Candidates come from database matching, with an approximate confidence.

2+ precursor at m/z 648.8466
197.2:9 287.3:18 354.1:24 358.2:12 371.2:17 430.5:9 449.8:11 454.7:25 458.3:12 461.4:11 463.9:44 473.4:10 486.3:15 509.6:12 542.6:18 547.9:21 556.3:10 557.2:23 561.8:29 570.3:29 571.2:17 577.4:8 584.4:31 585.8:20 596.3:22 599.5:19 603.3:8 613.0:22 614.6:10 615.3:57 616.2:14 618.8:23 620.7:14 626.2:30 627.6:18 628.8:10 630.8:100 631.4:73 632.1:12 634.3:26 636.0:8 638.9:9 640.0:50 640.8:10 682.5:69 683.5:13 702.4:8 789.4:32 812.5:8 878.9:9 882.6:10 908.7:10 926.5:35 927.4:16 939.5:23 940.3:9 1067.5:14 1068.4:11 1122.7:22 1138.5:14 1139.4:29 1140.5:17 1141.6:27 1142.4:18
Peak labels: 287.3 [b1], 358.2 [b2], 371.2 [y3], 458.3 [a4], 463.9 [b8++], 486.3 [b4], 577.4 [y5-H2O], 615.3 [b5], 616.2 [b5 isotope], 640.0 [p-H2O++], 682.5 [y6], 683.5 [y6 isotope], 702.4 [b6], 789.4 [b7], 882.6 [y8], 926.5 [b8], 927.4 [b8 isotope], 939.5 [y9], 940.3 [y9 isotope], 1122.7 [b10]
Peptide call: [+229.1629]-GAGAESSHPVR - 0.99
Mods: a TMT 6/10/11-plex tag on the N-terminus | Theoretical neutral mass: 1295.6785 Da | Share of listed intensity explained: 35% | Bond coverage: 9 of 10 | Species: Homo sapiens | Neutral mass: 1295.679 Da

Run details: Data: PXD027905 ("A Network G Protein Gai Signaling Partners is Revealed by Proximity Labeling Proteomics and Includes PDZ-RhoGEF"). Species sampled: Homo sapiens. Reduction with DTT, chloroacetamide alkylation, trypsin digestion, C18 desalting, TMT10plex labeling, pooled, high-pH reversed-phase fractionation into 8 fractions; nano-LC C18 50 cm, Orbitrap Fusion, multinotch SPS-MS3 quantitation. Proteins were subjected to digestion with trypsin. The fragmentation method was CID, and the measurements were made on Orbitrap Fusion. Fragment tolerance: 0.5 m/z.